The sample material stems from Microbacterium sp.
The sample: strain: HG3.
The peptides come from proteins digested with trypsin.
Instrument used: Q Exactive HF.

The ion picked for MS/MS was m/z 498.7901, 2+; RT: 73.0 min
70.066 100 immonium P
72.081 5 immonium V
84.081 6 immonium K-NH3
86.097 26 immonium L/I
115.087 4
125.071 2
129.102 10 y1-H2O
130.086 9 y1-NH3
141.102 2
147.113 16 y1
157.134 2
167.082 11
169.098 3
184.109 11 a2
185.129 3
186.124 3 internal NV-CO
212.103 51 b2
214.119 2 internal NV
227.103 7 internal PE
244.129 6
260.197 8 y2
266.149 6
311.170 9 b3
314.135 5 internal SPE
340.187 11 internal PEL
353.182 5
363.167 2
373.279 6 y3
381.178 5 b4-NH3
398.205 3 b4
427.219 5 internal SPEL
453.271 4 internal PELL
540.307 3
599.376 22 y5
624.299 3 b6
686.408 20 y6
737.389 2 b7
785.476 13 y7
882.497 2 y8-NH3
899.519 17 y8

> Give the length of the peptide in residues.
It has 9 residues.

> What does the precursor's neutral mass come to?
Take the m/z, subtract 1.00728, multiply what remains by 2, and you get 995.566 Da.

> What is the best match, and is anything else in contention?
PNVSPELLK (99%)

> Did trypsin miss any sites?
Missed sites: 0.

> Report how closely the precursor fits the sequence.
A theoretical m/z of 498.7898 puts the error at +0.5 ppm.

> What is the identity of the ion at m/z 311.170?
At m/z 311.170 the ion is b3, which denotes the first 3 residues (PNV), charge 1+.